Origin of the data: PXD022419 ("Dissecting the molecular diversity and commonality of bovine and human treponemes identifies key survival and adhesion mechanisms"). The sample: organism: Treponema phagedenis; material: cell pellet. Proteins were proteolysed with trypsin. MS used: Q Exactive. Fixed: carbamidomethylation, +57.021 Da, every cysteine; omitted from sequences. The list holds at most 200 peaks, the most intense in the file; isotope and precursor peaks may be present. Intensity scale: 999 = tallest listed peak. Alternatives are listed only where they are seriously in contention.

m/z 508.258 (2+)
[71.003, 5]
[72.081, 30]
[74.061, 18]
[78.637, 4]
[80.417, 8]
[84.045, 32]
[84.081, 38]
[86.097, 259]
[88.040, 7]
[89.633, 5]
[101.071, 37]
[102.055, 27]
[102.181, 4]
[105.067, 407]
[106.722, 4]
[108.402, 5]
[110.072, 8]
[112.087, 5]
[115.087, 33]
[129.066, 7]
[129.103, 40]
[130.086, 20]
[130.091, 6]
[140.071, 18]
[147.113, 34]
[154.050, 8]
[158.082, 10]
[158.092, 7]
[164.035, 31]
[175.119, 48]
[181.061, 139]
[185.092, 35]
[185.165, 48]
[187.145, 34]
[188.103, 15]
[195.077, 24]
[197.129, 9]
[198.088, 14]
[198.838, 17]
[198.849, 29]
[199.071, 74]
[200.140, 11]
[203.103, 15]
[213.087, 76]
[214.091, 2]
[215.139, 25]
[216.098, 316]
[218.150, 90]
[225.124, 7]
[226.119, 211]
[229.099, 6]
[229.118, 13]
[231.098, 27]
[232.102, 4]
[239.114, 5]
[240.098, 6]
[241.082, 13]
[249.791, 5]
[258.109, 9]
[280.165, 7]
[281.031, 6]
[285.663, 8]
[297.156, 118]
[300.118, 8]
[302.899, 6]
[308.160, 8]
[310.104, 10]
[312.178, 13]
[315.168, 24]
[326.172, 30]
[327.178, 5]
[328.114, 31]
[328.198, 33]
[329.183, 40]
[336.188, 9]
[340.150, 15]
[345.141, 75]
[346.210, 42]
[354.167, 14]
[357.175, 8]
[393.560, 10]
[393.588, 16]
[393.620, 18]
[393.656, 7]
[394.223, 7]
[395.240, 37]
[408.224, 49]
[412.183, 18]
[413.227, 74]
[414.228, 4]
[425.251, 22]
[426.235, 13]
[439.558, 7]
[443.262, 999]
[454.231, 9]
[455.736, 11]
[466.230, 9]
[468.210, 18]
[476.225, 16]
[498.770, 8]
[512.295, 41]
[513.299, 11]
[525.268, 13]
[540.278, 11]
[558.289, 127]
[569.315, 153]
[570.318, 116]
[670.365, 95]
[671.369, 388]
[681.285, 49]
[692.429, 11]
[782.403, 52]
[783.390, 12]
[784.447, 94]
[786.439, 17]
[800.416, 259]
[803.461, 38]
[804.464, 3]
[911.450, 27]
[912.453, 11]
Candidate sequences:
* SQELDPQAK (confident)
Modified residues: none; Chemical formula: C42H70N12O17; Theoretical neutral mass: 1014.4982 Da; Backbone bonds with an ion: 7 of 8; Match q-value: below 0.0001; Protein: V-type ATP synthase alpha chain (atpA, A0A0B7GVM1); Residues: 574-582
Marked peaks: 84.045 E-H2O immonium, 84.081 K-NH3 immonium, 86.097 L/I immonium, 88.040 D immonium, 101.071 Q immonium, 102.055 E immonium, 129.103 y1-H2O, 130.086 y1-NH3, 147.113 y1, 185.092 int(DP-CO), 188.103 a2, 198.088 b2-H2O, 199.071 b2-NH3, 200.140 y2-H2O, 213.087 int(DP), 214.091 int(DP) iso1, 216.098 b2, 218.150 y2, 226.119 int(PQ), 229.118 int(LD), 240.098 int(QE-H2O), 258.109 int(QE), 297.156 int(PQA), 326.172 int(LDP), 327.178 int(LDP) iso1, 328.114 b3-NH3, 328.198 y3-H2O, 329.183 y3-NH3, 336.188 y6 2+, 345.141 b3, 346.210 y3, 412.183 int(DPQA), 425.251 y4-H2O, 426.235 y4-NH3, 443.262 y4, 454.231 int(LDPQ), 455.736 y8-H2O 2+, 540.278 y5-H2O, 558.289 y5, 671.369 y6, 782.403 y7-H2O, 783.390 y7-NH3, 800.416 y7, 911.450 y8-NH3, 912.453 y8-NH3 iso1
Probably co-isolated: ETLTGVTHR [z=2] - 175.119 y1, 231.098 b2, 312.178 y2, 413.227 y3, 512.295 y4, 569.315 y5, 670.365 y6